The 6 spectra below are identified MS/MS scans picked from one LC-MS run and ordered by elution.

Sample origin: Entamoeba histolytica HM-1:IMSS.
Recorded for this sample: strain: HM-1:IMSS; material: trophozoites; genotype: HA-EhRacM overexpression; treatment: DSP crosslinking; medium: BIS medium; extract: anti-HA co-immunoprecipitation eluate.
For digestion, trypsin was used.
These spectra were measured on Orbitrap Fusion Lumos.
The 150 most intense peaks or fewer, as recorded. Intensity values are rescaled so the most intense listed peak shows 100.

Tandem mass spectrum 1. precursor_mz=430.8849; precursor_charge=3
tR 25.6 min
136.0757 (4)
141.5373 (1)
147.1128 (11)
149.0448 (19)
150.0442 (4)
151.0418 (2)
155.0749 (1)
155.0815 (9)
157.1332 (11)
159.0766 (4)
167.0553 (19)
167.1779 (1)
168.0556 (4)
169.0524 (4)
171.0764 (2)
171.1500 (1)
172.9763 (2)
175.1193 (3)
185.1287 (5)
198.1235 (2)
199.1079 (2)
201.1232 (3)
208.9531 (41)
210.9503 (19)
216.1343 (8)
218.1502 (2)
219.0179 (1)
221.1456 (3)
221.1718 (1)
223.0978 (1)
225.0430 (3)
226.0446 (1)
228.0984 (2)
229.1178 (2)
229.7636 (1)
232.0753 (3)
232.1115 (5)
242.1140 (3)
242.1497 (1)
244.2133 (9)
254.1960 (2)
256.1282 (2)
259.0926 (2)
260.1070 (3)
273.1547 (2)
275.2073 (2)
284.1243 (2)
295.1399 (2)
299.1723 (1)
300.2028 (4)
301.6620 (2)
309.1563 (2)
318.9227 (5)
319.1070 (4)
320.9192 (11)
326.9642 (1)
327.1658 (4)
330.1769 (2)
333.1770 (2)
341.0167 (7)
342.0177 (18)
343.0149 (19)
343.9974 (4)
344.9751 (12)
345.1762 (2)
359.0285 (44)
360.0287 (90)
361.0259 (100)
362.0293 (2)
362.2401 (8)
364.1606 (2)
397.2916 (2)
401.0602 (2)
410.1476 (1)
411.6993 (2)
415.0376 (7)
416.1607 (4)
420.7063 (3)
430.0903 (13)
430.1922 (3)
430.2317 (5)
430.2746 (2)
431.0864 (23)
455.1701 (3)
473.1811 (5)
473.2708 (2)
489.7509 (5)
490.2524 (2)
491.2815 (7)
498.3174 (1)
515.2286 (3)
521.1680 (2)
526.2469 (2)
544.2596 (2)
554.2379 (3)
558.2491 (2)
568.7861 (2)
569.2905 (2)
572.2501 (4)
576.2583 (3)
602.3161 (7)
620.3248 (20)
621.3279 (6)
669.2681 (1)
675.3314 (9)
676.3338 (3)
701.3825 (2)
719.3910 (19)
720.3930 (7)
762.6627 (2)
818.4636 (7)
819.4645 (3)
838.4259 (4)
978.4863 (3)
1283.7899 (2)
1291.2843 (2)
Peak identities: 147.1128 -> y1 +K; 275.2073 -> y2 +K; 362.2401 -> y3 +S; 491.2815 -> y4 +E; 620.3248 -> y5 +E; 719.3910 -> y6 +V; 818.4636 -> y7 +V; 978.4863 -> y8 +C(cam); 489.7509 -> y8^2; 568.7861 -> y10^2 +SA; 155.0815 -> b2 +GP; 242.1140 -> b3 +S; 473.1811 -> b5 +AC(cam); 572.2501 -> b6 +V; 473.2708 -> y4-H2O; 602.3161 -> y5-H2O; 301.6620 -> y5-H2O^2; 701.3825 -> y6-H2O; 295.1399 -> b4-H2O; 455.1701 -> b5-H2O; 554.2379 -> b6-H2O; 490.2524 -> y8^2 isotope; 569.2905 -> y10^2 isotope; 621.3279 -> y5 isotope; 720.3930 -> y6 isotope; 819.4645 -> y7 isotope
Best match: GPSAC(cam)VVEESKK
Confidence: 99%
Next best: none close

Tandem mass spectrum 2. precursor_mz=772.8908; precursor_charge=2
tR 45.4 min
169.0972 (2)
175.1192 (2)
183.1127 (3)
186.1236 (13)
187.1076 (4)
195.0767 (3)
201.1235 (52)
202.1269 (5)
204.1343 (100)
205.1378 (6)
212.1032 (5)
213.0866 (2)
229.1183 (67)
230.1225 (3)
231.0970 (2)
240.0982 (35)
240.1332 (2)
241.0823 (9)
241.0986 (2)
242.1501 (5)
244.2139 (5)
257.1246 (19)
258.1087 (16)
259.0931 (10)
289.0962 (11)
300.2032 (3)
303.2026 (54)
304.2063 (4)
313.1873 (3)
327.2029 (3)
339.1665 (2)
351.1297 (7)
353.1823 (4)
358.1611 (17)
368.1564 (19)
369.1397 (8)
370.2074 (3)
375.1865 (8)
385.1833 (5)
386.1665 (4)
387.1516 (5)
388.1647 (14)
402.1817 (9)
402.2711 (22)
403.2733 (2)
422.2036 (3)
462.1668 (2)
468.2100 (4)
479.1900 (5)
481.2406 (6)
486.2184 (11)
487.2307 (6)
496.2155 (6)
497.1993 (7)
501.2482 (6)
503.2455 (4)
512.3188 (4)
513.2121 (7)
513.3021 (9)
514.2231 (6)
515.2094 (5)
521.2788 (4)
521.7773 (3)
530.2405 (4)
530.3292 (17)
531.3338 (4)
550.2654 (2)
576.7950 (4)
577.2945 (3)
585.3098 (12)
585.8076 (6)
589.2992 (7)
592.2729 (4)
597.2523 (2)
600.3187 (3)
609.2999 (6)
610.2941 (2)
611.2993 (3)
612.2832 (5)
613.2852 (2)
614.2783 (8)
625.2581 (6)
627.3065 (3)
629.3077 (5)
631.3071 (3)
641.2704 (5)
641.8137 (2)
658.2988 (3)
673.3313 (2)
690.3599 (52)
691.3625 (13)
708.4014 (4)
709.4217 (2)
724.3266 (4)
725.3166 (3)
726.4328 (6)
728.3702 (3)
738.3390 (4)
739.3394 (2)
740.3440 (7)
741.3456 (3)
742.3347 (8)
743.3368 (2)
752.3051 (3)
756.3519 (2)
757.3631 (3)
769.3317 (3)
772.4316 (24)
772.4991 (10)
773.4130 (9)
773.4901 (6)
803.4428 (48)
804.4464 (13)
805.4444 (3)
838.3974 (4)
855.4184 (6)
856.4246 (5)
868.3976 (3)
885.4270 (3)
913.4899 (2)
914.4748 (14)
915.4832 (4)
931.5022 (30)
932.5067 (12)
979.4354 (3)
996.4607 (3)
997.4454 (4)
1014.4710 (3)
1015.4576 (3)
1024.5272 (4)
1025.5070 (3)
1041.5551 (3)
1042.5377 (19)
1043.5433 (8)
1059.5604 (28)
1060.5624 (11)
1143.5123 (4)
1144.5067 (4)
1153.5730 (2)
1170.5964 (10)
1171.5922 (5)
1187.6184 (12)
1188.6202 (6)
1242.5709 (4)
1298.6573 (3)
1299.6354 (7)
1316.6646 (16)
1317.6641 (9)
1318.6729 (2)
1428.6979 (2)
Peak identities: 204.1343 -> y2 +GK; 303.2026 -> y3 +V; 402.2711 -> y4 +V; 530.3292 -> y5 +Q; 690.3599 -> y6 +C(cam); 803.4428 -> y7 +L; 931.5022 -> y8 +Q; 1059.5604 -> y9 +Q; 1187.6184 -> y10 +Q; 1316.6646 -> y11 +E; 229.1183 -> b2 +VE; 358.1611 -> b3 +E; 486.2184 -> b4 +Q; 614.2783 -> b5 +Q; 742.3347 -> b6 +Q; 855.4184 -> b7 +L; 1015.4576 -> b8 +C(cam); 1143.5123 -> b9 +Q; 1242.5709 -> b10 +V; 186.1236 -> y2-H2O; 187.1076 -> y2-NH3; 513.3021 -> y5-NH3; 673.3313 -> y6-NH3; 914.4748 -> y8-NH3; 1042.5377 -> y9-NH3; 1170.5964 -> y10-NH3; 1298.6573 -> y11-H2O; 1299.6354 -> y11-NH3; 468.2100 -> b4-H2O; 597.2523 -> b5-NH3; 724.3266 -> b6-H2O; 725.3166 -> b6-NH3; 838.3974 -> b7-NH3; 997.4454 -> b8-H2O; 201.1235 -> a2; 231.0970 -> internal EE-CO; 240.0982 -> internal EQ-H2O; 241.0823 -> internal EE-H2O; 242.1501 -> internal QL; 257.1246 -> internal QQ; 258.1087 -> internal EQ; 259.0931 -> internal EE; 289.0962 -> internal C(cam)Q; 327.2029 -> internal QVV; 368.1564 -> internal EQQ-H2O; 369.1397 -> internal EEQ-H2O; 370.2074 -> internal QQL; 385.1833 -> internal QQQ; 386.1665 -> internal EQQ; 387.1516 -> internal EEQ; 388.1647 -> internal C(cam)QV; 402.1817 -> internal QLC(cam); 487.2307 -> internal C(cam)QVV; 501.2482 -> internal LC(cam)QV; 514.2231 -> internal EQQQ; 515.2094 -> internal EEQQ; 530.2405 -> internal QQLC(cam); 202.1269 -> a2 isotope; 205.1378 -> y2 isotope; 230.1225 -> b2 isotope; 304.2063 -> y3 isotope; 403.2733 -> y4 isotope; 531.3338 -> y5 isotope; 691.3625 -> y6 isotope; 743.3368 -> b6 isotope; 804.4464 -> y7 isotope; 805.4444 -> y7 2nd isotope; 856.4246 -> b7 isotope; 915.4832 -> y8-NH3 isotope; 932.5067 -> y8 isotope; 1043.5433 -> y9-NH3 isotope; 1060.5624 -> y9 isotope; 1144.5067 -> b9 isotope; 1171.5922 -> y10-NH3 isotope; 1188.6202 -> y10 isotope; 1317.6641 -> y11 isotope; 1318.6729 -> y11 2nd isotope
Best match: VEEQQQLC(cam)QVVGK
Confidence: 99%
Next best: none close

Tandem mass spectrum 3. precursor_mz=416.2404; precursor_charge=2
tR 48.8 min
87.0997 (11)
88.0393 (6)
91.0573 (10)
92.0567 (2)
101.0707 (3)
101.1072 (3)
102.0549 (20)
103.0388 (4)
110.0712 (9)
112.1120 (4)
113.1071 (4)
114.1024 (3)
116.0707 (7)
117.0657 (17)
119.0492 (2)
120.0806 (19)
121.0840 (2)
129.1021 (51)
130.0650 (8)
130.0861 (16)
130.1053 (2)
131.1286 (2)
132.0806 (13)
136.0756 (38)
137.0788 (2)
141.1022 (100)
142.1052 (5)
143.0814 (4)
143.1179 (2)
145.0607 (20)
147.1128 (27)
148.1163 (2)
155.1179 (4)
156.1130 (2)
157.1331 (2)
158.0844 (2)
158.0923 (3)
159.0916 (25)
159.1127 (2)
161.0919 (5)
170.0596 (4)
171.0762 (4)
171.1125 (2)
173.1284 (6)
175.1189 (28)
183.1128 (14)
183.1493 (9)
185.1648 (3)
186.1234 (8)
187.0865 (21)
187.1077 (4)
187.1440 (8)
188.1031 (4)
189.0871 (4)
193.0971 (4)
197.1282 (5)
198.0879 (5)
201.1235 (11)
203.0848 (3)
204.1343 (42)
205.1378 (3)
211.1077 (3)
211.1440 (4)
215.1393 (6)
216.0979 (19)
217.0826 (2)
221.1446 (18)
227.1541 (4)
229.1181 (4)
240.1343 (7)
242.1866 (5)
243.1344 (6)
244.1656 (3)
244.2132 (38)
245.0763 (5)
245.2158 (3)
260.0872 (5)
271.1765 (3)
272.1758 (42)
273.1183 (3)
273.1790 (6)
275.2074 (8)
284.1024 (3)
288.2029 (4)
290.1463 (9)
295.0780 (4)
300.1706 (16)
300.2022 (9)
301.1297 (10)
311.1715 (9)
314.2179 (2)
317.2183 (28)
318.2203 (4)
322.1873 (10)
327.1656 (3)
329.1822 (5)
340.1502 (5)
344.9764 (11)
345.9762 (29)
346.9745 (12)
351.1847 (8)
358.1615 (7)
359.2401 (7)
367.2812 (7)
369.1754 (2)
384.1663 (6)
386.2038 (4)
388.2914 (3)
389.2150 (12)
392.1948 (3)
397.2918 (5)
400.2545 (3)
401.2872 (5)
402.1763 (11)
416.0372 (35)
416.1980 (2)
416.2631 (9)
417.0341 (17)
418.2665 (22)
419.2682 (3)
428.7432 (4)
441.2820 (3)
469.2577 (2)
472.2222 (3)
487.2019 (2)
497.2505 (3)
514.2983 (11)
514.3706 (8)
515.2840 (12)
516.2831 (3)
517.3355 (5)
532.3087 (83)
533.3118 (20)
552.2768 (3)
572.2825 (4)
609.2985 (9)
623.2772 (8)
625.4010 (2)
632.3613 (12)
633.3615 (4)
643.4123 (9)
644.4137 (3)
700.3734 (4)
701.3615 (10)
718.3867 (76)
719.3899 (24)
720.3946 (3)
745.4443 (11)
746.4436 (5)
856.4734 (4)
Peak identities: 147.1128 -> y1 +K; 204.1343 -> y2 +G; 317.2183 -> y3 +L; 418.2665 -> y4 +T; 532.3087 -> y5 +N; 718.3867 -> y6 +W; 300.1706 -> b2 +LW; 129.1021 -> y1-H2O; 130.0861 -> y1-NH3; 186.1234 -> y2-H2O; 187.1077 -> y2-NH3; 400.2545 -> y4-H2O; 201.1235 -> y4-NH3^2; 514.2983 -> y5-H2O; 515.2840 -> y5-NH3; 700.3734 -> y6-H2O; 701.3615 -> y6-NH3; 351.1847 -> y6-NH3^2; 497.2505 -> b4-H2O; 272.1758 -> a2; 311.1715 -> internal NTL-H2O; 329.1822 -> internal NTL; 384.1663 -> internal WNT-H2O; 386.2038 -> internal NTLG; 402.1763 -> internal WNT; 101.1072 -> immonium K; 159.0916 -> immonium W; 130.1053 -> y1-H2O isotope; 148.1163 -> y1 isotope; 205.1378 -> y2 isotope; 273.1790 -> a2 isotope; 318.2203 -> y3 isotope; 419.2682 -> y4 isotope; 516.2831 -> y5-NH3 isotope; 533.3118 -> y5 isotope; 719.3899 -> y6 isotope; 720.3946 -> y6 2nd isotope
Best match: LWNTLGK
Confidence: 99%
Next best: none close

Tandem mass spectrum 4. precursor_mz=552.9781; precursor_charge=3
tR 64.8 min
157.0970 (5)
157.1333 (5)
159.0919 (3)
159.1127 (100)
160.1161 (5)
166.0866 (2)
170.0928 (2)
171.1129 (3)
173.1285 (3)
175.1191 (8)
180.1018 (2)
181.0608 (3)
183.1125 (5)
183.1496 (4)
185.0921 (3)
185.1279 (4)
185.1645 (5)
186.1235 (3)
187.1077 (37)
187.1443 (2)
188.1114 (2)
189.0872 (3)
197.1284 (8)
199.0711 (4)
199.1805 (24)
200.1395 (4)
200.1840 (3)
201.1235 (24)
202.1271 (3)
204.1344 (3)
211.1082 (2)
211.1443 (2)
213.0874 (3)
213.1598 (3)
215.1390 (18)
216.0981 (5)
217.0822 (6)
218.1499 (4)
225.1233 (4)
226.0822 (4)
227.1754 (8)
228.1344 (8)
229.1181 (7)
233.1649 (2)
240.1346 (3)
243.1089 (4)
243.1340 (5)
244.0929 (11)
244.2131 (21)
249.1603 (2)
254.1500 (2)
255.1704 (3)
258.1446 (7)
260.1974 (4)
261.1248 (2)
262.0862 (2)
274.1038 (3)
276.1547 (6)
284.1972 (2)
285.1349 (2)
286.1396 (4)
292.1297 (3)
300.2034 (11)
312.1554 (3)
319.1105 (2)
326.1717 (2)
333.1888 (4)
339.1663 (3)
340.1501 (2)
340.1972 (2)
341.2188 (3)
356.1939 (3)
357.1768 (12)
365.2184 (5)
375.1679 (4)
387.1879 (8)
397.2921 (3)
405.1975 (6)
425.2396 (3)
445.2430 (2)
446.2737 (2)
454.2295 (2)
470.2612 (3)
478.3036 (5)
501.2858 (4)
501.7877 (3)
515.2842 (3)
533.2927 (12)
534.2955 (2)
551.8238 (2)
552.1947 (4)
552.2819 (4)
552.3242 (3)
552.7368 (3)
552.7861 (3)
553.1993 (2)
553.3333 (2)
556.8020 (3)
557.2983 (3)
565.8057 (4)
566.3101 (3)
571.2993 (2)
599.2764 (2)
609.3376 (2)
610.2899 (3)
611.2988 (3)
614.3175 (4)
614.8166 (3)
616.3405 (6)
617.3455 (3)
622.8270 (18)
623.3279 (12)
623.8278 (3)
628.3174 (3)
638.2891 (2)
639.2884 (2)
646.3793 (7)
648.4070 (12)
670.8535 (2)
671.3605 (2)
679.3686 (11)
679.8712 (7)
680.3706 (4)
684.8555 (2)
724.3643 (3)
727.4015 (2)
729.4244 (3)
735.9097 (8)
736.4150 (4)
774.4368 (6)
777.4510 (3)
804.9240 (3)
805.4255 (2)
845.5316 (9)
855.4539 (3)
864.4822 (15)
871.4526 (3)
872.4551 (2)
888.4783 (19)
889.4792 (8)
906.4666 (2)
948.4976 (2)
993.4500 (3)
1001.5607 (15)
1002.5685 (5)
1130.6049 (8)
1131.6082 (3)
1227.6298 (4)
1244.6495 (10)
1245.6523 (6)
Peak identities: 276.1547 -> y2 +EK; 405.1975 -> y3 +E; 533.2927 -> y4 +K; 646.3793 -> y5 +I; 774.4368 -> y6 +Q; 888.4783 -> y7 +N; 1001.5607 -> y8 +L; 501.2858 -> y8^2; 1130.6049 -> y9 +E; 565.8057 -> y9^2; 1244.6495 -> y10 +N; 622.8270 -> y10^2; 679.3686 -> y11^2 +L; 735.9097 -> y12^2 +L; 187.1077 -> b2 +SV; 258.1446 -> y2-H2O; 387.1879 -> y3-H2O; 515.2842 -> y4-H2O; 871.4526 -> y7-NH3; 556.8020 -> y9-H2O^2; 557.2983 -> y9-NH3^2; 1227.6298 -> y10-NH3; 614.3175 -> y10-NH3^2; 670.8535 -> y11-NH3^2; 727.4015 -> y12-NH3^2; 159.1127 -> a2; 185.1645 -> internal VL-CO; 199.1805 -> internal LL-CO; 200.1395 -> internal LN-CO; 213.1598 -> internal VL; 215.1390 -> internal EL-CO; 216.0981 -> internal NE-CO; 225.1233 -> internal EL-H2O; 226.0822 -> internal NE-H2O; 227.1754 -> internal LL; 228.1344 -> internal LN; 243.1089 -> internal NQ; 243.1340 -> internal EL; 244.0929 -> internal NE; 339.1663 -> internal LNE-H2O; 341.2188 -> internal LLN; 356.1939 -> internal LNQ; 357.1768 -> internal LNE; 470.2612 -> internal LLNE; 160.1161 -> a2 isotope; 188.1114 -> b2 isotope; 200.1840 -> internal LL-CO isotope; 501.7877 -> y8^2 isotope; 534.2955 -> y4 isotope; 566.3101 -> y9^2 isotope; 614.8166 -> y10-NH3^2 isotope; 623.3279 -> y10^2 isotope; 623.8278 -> y10^2 2nd isotope; 671.3605 -> y11-NH3^2 isotope; 679.8712 -> y11^2 isotope; 680.3706 -> y11^2 2nd isotope; 736.4150 -> y12^2 isotope; 872.4551 -> y7-NH3 isotope; 889.4792 -> y7 isotope; 1002.5685 -> y8 isotope; 1131.6082 -> y9 isotope; 1245.6523 -> y10 isotope
Best match: SVLLNELNQIKEEK
Confidence: 99%
Next best: none close

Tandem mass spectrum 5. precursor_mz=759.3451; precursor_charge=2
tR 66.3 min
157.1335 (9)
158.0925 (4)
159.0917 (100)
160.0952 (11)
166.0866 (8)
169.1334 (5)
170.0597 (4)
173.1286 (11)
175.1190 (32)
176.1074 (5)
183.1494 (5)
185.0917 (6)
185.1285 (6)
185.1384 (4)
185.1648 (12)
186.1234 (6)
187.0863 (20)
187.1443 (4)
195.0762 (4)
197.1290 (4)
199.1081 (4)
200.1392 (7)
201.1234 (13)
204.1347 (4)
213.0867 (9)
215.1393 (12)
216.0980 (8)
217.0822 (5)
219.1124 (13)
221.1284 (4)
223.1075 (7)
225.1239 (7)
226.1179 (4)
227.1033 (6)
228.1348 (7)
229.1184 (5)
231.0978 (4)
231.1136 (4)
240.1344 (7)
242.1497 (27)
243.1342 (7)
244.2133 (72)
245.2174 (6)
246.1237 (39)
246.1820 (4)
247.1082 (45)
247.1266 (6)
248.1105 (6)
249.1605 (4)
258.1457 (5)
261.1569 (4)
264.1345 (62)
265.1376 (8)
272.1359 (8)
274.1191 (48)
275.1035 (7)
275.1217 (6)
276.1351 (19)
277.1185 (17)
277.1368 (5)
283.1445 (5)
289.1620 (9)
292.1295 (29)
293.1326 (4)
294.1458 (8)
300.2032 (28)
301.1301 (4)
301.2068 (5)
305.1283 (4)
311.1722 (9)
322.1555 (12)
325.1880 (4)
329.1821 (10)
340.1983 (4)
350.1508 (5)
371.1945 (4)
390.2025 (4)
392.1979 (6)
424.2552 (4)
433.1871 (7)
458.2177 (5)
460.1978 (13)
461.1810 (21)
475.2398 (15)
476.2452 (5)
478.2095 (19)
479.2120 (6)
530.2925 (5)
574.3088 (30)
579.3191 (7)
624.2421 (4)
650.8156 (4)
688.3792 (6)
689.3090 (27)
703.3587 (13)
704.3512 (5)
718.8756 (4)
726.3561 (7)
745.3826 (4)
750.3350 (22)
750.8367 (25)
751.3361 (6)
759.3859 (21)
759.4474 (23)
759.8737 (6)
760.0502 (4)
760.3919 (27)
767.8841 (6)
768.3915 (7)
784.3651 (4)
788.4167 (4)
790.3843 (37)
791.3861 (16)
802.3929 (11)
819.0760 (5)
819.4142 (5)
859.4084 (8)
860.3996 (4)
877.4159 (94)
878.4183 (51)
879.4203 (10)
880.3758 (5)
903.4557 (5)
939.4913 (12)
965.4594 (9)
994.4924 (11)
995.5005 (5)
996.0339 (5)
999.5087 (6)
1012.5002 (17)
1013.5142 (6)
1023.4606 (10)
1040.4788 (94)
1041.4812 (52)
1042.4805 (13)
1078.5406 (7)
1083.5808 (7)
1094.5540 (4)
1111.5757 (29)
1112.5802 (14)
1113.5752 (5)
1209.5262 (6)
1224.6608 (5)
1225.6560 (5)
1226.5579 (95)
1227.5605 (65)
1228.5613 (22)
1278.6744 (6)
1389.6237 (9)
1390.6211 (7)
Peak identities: 175.1190 -> y1 +R; 289.1620 -> y2 +N; 475.2398 -> y3 +W; 574.3088 -> y4 +V; 703.3587 -> y5 +E; 790.3843 -> y6 +S; 877.4159 -> y7 +S; 1040.4788 -> y8 +Y; 1226.5579 -> y9 +W; 1389.6237 -> y10 +Y; 292.1295 -> b2 +QY; 478.2095 -> b3 +W; 158.0925 -> y1-NH3; 272.1359 -> y2-NH3; 458.2177 -> y3-NH3; 859.4084 -> y7-H2O; 1023.4606 -> y8-NH3; 1209.5262 -> y9-NH3; 274.1191 -> b2-H2O; 275.1035 -> b2-NH3; 460.1978 -> b3-H2O; 461.1810 -> b3-NH3; 624.2421 -> b4-NH3; 264.1345 -> a2; 750.3350 -> precursor-H2O^2; 750.8367 -> precursor-NH3^2; 201.1234 -> internal EV-CO; 217.0822 -> internal SE; 229.1184 -> internal EV; 301.1301 -> internal WN; 322.1555 -> internal YW-CO; 350.1508 -> internal YW; 159.0917 -> immonium W; 160.0952 -> immonium W isotope; 265.1376 -> a2 isotope; 275.1217 -> b2-H2O isotope; 293.1326 -> b2 isotope; 476.2452 -> y3 isotope; 479.2120 -> b3 isotope; 751.3361 -> precursor-NH3^2 isotope; 791.3861 -> y6 isotope; 878.4183 -> y7 isotope; 879.4203 -> y7 2nd isotope; 1041.4812 -> y8 isotope; 1042.4805 -> y8 2nd isotope; 1227.5605 -> y9 isotope; 1228.5613 -> y9 2nd isotope; 1390.6211 -> y10 isotope
Best match: QYWYSSEVWNR
Confidence: 99%
Next best: none close

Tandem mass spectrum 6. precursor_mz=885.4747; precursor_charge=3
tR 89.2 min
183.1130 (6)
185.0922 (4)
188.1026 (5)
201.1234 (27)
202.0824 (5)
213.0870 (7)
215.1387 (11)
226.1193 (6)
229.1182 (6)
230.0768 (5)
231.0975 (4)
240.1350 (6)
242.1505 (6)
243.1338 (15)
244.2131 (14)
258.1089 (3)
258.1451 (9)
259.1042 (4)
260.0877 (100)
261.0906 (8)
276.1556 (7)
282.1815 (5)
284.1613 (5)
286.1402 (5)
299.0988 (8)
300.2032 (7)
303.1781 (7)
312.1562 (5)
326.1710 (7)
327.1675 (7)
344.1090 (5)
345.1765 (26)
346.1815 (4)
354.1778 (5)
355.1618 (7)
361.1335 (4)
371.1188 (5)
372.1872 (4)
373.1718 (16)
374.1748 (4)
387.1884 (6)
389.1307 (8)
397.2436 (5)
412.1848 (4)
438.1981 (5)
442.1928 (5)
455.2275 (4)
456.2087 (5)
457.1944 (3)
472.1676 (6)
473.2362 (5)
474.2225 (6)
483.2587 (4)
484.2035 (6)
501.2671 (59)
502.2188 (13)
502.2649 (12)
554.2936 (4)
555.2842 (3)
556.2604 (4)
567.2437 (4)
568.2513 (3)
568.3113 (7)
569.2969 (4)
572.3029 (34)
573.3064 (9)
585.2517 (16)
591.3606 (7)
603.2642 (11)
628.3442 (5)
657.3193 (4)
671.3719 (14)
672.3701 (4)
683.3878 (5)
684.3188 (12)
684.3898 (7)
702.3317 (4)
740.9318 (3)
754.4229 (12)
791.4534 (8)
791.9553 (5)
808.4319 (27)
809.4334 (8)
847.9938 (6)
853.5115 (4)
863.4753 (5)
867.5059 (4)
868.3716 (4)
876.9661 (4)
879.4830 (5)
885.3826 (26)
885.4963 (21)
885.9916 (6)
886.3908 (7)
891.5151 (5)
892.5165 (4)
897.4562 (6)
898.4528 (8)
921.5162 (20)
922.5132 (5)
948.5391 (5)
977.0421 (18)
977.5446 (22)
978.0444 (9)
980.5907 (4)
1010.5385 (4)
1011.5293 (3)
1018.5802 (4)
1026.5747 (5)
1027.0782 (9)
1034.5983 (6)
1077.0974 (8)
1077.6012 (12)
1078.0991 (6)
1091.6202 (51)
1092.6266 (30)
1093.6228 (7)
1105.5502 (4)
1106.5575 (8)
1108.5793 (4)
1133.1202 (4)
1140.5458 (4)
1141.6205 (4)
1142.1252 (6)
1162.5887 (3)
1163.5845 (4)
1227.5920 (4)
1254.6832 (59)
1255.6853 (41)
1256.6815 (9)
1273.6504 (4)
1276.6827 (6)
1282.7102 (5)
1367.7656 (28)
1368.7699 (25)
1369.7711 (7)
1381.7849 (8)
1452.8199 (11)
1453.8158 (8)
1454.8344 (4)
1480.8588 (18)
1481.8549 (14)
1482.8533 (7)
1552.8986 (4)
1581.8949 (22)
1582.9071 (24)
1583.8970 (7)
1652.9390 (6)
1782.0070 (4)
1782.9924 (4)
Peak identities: 276.1556 -> y2 +EK; 501.2671 -> y4 +PQ; 572.3029 -> y5 +A; 671.3719 -> y6 +V; 808.4319 -> y7 +H; 921.5162 -> y8 +L; 1034.5983 -> y9 +I; 1091.6202 -> y10 +G; 1254.6832 -> y11 +Y; 1367.7656 -> y12 +L; 684.3898 -> y12^2; 1480.8588 -> y13 +L; 740.9318 -> y13^2; 1581.8949 -> y14 +T; 791.4534 -> y14^2; 847.9938 -> y15^2 +L; 1782.0070 -> y16 +S; 891.5151 -> y16^2; 948.5391 -> y17^2 +N; 977.0421 -> y18^2 +G; 1026.5747 -> y19^2 +V; 1077.0974 -> y20^2 +T; 1141.6205 -> y21^2 +E; 260.0877 -> b3 +SGD; 373.1718 -> b4 +I; 502.2188 -> b5 +E; 603.2642 -> b6 +T; 702.3317 -> b7 +V; 258.1451 -> y2-H2O; 387.1884 -> y3-NH3; 483.2587 -> y4-H2O; 554.2936 -> y5-H2O; 555.2842 -> y5-NH3; 1133.1202 -> y21-NH3^2; 355.1618 -> b4-H2O; 484.2035 -> b5-H2O; 585.2517 -> b6-H2O; 684.3188 -> b7-H2O; 345.1765 -> a4; 474.2225 -> a5; 183.1130 -> internal TV-H2O; 201.1234 -> internal TV; 202.0824 -> internal NS; 213.0870 -> internal ET-H2O; 215.1387 -> internal LT; 226.1193 -> internal PQ; 229.1182 -> internal DI; 231.0975 -> internal ET; 243.1338 -> internal IE; 258.1089 -> internal QE; 259.1042 -> internal GNS; 286.1402 -> internal GDI; 372.1872 -> internal TVGN; 261.0906 -> b3 isotope; 346.1815 -> a4 isotope; 374.1748 -> b4 isotope; 573.3064 -> y5 isotope; 672.3701 -> y6 isotope; 791.9553 -> y14^2 isotope; 809.4334 -> y7 isotope; 922.5132 -> y8 isotope; 977.5446 -> y18^2 isotope; 978.0444 -> y18^2 2nd isotope; 1027.0782 -> y19^2 isotope; 1077.6012 -> y20^2 isotope; 1078.0991 -> y20^2 2nd isotope; 1092.6266 -> y10 isotope; 1093.6228 -> y10 2nd isotope; 1142.1252 -> y21^2 isotope; 1255.6853 -> y11 isotope; 1256.6815 -> y11 2nd isotope; 1368.7699 -> y12 isotope; 1369.7711 -> y12 2nd isotope; 1481.8549 -> y13 isotope; 1482.8533 -> y13 2nd isotope; 1582.9071 -> y14 isotope; 1583.8970 -> y14 2nd isotope
Best match: SGDIETVGNSLTLLYGILHVAPQEK
Confidence: 99%
Next best: none close